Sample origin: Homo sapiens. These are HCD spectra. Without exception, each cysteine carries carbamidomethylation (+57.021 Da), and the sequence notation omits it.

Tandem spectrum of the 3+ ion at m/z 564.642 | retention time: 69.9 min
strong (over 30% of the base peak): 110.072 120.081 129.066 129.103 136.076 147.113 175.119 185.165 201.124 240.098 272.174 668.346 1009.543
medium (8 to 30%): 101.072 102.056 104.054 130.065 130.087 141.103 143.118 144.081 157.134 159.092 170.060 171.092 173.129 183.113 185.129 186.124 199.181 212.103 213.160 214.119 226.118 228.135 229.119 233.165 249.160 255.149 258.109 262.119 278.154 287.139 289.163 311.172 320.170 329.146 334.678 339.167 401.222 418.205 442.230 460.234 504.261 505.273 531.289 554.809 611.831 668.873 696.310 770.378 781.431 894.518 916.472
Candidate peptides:
1. Q(+0.98)QVINVDLIHIENR, probability 0.70
2. QQ(+0.98)VINVDLIHIENR, probability 0.30
The fragments leave the site open.
From protein: E3 UFM1-protein ligase 1 (UFL1, O94874)
Location: 83-96
Species: Homo sapiens
Observed mass: 1690.904 Da
Identified fragments under the best match: 101.072 [imm. Q], 102.056 [a1+], 110.072 [imm. H], 175.119 [y1+], 240.098 [b2-H2O+], 258.109 [b2+], 289.163 [y2+], 329.146 [internal NVD], 334.678 [y5++], 339.167 [b3-H2O+], 418.205 [y3+], 442.230 [internal INVD], 505.273 [y8++], 531.289 [y4+], 554.809 [y9++], 611.831 [y10++], 668.346 [y5+], 781.431 [y6+], 894.518 [y7+], 1009.543 [y8+]